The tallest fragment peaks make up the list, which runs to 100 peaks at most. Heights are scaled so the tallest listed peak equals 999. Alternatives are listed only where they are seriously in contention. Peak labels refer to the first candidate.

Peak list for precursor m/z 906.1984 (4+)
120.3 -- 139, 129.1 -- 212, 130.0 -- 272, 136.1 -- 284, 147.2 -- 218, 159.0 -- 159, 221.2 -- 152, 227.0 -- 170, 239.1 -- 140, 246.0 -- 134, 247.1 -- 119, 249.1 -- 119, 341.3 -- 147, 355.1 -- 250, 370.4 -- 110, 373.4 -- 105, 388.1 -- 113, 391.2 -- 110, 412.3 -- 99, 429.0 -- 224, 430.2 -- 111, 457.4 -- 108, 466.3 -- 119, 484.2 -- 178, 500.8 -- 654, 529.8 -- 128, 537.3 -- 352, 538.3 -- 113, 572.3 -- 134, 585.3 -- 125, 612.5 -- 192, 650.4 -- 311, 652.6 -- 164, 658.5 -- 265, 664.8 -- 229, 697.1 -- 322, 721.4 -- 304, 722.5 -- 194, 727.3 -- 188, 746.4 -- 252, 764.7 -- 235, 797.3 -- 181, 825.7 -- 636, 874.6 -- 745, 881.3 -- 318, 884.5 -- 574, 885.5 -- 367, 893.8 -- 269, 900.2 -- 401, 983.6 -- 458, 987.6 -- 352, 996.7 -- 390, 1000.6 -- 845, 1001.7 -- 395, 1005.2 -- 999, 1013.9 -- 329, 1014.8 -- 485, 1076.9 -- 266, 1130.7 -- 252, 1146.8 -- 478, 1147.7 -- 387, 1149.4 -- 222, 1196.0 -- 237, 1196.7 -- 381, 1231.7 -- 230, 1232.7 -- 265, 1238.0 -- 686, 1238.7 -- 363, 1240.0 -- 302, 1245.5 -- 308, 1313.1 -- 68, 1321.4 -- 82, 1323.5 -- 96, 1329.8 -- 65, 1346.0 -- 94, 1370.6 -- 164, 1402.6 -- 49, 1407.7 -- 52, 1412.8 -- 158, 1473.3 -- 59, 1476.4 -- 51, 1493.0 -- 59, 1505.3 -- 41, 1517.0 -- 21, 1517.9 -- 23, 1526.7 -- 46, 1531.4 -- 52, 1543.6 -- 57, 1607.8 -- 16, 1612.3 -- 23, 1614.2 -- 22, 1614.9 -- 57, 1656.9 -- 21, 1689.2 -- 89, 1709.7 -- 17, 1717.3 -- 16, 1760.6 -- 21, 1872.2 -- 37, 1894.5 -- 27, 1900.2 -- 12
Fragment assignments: 147.2 y(1)+ +K, 537.3 y(4)+ +YQV, 650.4 y(5)+ +L, 721.4 y(6)+ +A, 884.5 y(7)+ +Y, 983.6 y(8)+ +V, 1130.7 y(9)+ +F, 1231.7 y(10)+ +T, 1517.0 y(12)+ +WV, 987.6 y(17)++, 1614.2 y(28)++, 1076.9 y(28)+++, 391.2 b(6)++, 874.6 b(15)++, 612.5 b(16)+++ +S, 1005.2 b(18)++ +SS, 1146.8 b(20)++ +PW, 764.7 b(20)+++, 1196.0 b(21)++ +V, 1543.6 b(27)++, 1689.2 b(29)++ +YQ, 129.1 y(1)-H2O+, 130.0 y(1)-NH3+, 249.1 b(2)-NH3+, 136.1 immonium Y, 538.3 y(4)+ 13C, 885.5 y(7)+ 13C, 1517.9 y(12)+ 13C
Proposed sequence: HQEEQEDVNKPAWGVSSSPWVTFVYALYQVK
Probability correct: 0.99
Alternative assignments: -
Modifications: none
Share of listed intensity explained: 36%
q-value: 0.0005
Source protein: Major facilitator superfamily domain-containing protein 6 (Mfsd6, Q8CBH5)
Protein's organism: Mus musculus
Observed mass: 3620.764 Da
Order not fixed by the main ion series: H1-E3, E4-E6, D7-G14, Y28-Q29

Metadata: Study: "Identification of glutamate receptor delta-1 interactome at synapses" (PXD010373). Species sampled: Mus musculus. Recorded for this sample: strain: Swiss; material: brain synaptic membrane fraction; time: postnatal day 15; extract: immunoprecipitation, on-bead tryptic digest. The digesting enzyme was trypsin. Acquisition details: instrument Orbitrap Fusion Lumos, fragmentation HCD. Fragment m/z values are accurate only to about 0.5.